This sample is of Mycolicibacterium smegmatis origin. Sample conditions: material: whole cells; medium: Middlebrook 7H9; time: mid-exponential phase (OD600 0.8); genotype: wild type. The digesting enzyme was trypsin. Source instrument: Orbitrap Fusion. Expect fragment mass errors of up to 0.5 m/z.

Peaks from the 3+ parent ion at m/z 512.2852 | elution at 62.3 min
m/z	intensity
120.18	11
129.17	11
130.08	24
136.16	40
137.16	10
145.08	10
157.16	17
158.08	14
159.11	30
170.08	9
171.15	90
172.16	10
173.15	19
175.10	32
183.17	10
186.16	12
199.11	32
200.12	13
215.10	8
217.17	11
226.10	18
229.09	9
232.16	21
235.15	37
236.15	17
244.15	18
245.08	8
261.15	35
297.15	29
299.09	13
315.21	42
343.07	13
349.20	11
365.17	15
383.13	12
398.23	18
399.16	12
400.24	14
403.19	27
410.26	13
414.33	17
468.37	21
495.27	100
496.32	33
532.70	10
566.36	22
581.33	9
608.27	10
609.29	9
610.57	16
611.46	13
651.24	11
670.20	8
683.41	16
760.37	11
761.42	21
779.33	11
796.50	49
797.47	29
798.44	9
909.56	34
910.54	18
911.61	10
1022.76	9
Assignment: VVENAIIGMLPHNK
Certainty: 0.99
Chemical formula: C68H115N19O19S
Theoretical neutral mass: 1533.8337 Da
Mass error: +0.0 ppm
Matched intensity: 36%
Cleavages seen: 6 of 13
Protein: Large ribosomal subunit protein uL13 (rplM, A0QSP8)
Residues: 100-113
Observed mass: 1533.834 Da
Fragment annotation: 495.27 -> y4, 171.15 -> a2, 796.50 -> b8 or y7, 261.15 -> y2, 909.56 -> y8, 496.32 -> y4 M+1, 199.11 -> b2, 130.08 -> y1-NH3, 398.23 -> y3, 910.54 -> y8 M+1, 244.15 -> y2-NH3, 608.27 -> y5